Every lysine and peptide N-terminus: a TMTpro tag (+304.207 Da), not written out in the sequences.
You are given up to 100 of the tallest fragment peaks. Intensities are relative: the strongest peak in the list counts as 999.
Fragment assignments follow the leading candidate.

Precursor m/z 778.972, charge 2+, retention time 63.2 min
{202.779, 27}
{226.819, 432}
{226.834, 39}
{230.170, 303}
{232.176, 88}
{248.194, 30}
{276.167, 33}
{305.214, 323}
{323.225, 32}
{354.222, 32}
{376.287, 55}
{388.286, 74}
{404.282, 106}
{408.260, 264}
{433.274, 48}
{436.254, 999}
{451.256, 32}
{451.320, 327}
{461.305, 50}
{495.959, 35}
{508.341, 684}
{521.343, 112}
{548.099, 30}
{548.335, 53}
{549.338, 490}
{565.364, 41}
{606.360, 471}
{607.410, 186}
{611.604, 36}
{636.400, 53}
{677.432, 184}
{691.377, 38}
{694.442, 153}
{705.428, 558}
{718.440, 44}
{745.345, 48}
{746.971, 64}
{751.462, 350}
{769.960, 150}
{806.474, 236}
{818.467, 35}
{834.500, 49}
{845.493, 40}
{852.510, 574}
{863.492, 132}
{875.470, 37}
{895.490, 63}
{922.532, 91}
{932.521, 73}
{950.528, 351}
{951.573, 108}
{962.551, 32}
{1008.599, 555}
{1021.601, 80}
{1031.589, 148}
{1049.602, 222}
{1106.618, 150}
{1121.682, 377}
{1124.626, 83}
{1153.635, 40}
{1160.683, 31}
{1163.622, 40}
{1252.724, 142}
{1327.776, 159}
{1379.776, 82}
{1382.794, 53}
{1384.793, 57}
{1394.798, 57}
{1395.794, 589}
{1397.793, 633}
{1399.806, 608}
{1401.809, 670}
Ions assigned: y1 at 451.320; y2 at 508.341; y3 at 607.410; y4 at 694.442; y5 at 751.462; y6 at 852.510; y7 at 951.573; y8 at 1008.599; y9 at 1121.682; b1 at 436.254; b2 at 549.338; b3 at 606.360; b4 at 705.428; b5 at 806.474; b6 at 863.492; b7 at 950.528; b8 at 1049.602; b9 at 1106.618; y6-H2O at 834.500; b6-H2O at 845.493; b7-H2O at 932.521; b8-H2O at 1031.589; a1 at 408.260; a2 at 521.343; a4 at 677.432; a7 at 922.532; a8 at 1021.601; precursor-H2O²⁺ at 769.960; whole tag at 305.214
Interpretation: MIGVTGSVGK
Match probability: 0.99
Modifications: only the fixed ones | Molecular formula: C56[13C]14H123N13[15N]4O19S | Calculated mass: 1555.9253 Da | Neutral mass: 1555.929 Da | Stretches of unproven order: none

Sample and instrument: This one is from Bdellovibrio bacteriovorus HD100. Recorded for this sample: strain: HD100 and K-12 MG1655; material: cell pellet; genotype: wild type; medium: Ca/HEPES buffer. Digestion of the proteins employed trypsin. For these measurements the instrument was Orbitrap Fusion Lumos.